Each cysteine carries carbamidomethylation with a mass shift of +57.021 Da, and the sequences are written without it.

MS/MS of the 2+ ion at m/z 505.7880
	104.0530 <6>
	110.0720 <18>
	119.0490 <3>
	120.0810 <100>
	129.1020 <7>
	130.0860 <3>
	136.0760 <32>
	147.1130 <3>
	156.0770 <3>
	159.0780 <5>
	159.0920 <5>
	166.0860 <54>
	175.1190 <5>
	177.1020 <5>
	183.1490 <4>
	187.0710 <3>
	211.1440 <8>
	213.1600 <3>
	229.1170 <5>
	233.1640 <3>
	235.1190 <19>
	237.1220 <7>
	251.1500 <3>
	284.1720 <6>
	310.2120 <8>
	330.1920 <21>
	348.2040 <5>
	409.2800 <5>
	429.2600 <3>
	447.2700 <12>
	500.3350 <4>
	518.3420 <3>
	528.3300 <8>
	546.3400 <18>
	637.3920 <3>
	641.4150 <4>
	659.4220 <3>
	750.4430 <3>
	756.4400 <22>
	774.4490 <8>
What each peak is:
  166.09 y1 +F
  237.12 y2 +A
  235.12 b2 +HP
  348.20 b3 +I
  447.27 b4 +V
  546.34 b5 +V
  659.42 b6 +L
  774.45 b7 +D
  330.19 b3-H2O
  429.26 b4-H2O
  528.33 b5-H2O
  641.42 b6-H2O
  756.44 b7-H2O
  518.34 a5
  159.08 int. DA-CO
  183.15 int. PI-CO
  187.07 int. DA
  211.14 int. PI
  213.16 int. IV
  229.12 int. LD
  310.21 int. PIV
  409.28 int. PIVV
  637.39 int. PIVVLD
  110.07 immonium H
  120.08 immonium F
Peptide call: HPIVVLDAF 99%
PTMs: none; Error: +1.8 ppm; Matched intensity: 80%; Protein match: Thioredoxin II (NCU06556, F5HBN4); Organism: Neurospora crassa; Order taken from the database: H1-P2

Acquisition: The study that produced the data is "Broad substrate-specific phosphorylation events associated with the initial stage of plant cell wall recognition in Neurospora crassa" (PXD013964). This one is from Neurospora crassa. The sample: strain: FGSC 2489; genotype: wild type; medium: Vogel's salts, pre-grown on 2% sucrose; treatment: glucomannodextrins; dose: 2 mM; time: 2 minute. Cleavage enzyme: trypsin. Which instrument? Q Exactive.